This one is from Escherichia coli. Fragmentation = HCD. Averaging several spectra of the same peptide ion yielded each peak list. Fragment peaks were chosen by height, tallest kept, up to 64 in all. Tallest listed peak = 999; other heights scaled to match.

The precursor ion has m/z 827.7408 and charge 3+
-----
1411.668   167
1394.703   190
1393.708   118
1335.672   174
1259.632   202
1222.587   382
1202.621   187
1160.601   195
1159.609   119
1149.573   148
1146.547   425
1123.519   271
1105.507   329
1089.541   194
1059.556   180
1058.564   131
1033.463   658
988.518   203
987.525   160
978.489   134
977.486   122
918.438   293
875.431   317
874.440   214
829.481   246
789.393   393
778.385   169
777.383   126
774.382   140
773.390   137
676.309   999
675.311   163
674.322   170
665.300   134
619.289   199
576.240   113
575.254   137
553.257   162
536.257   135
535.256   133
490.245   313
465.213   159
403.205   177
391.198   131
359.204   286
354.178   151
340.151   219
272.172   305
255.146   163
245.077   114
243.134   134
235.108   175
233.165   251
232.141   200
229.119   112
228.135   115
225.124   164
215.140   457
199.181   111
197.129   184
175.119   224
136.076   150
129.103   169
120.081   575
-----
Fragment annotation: y1 +R (175.119) | y2 +P (272.172) | y3 +S (359.204) | y4 +M (490.245) | y5 +E (619.289) | y6 +G (676.309) | y7 +I (789.393) | y8 +E (918.438) | y9 +D (1033.463) | y10 +L (1146.547) | y11 +L (1259.632) | b11 (1123.519) | b12 +V (1222.587) | b13 +L (1335.672) | y2-NH3 (255.146) | b11-H2O++ (553.257) | b15-H2O++ (773.390) | internal EI-CO (215.140) | internal EI-H2O (225.124) | internal LD (229.119) | internal EI (243.134) | internal DE (245.077) | imm. F (120.081)
Assignment: KGFFEQANGGSVLLDEIGEMSPR
P(correct): 99%
Other candidates: nothing close
Mods: none
Chemical formula: C108H169N29O36S
Explained intensity: 51%
Backbone bonds with an ion: 12 of 22
Protein match: HTH-type transcriptional regulatory protein TyrR (tyrR, P07604)
Location: 284-306
Species: Escherichia coli
Order not fixed by the main ion series: K1-S11